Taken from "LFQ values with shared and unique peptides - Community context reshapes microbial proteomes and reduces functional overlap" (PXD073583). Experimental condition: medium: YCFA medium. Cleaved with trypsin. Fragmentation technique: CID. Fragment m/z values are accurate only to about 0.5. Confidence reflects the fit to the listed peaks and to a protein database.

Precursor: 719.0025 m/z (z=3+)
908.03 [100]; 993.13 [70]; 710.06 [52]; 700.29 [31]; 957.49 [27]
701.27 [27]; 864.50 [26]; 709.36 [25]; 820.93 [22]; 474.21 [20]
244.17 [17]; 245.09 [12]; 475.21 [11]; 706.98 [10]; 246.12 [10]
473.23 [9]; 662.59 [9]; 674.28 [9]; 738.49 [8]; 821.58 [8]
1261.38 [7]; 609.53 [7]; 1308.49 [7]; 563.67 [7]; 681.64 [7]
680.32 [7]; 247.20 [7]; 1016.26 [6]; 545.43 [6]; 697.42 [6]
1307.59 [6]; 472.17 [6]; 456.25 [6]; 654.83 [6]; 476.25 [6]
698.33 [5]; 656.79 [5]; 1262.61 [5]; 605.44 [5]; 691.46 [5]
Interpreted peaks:
  908.03 y17++
  993.13 y19++
  957.49 y18++
  864.50 y16++
  820.93 y15++
  662.59 y19+++
  738.49 b15++
  563.67 y10++
  680.32 y6
Candidate peptides:
1. VAAVSSGDDEVGKM[Oxidation]IADAM[Oxidation]EK (confidence 99%)
Formula: C87H147N23O36S2 | Error: +1.7 ppm | Explained intensity: 44% | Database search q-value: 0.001 | Neutral mass: 2153.986 Da | Order not fixed by the main ion series: V1-A2, G7-V11, G12-I15, A16-K21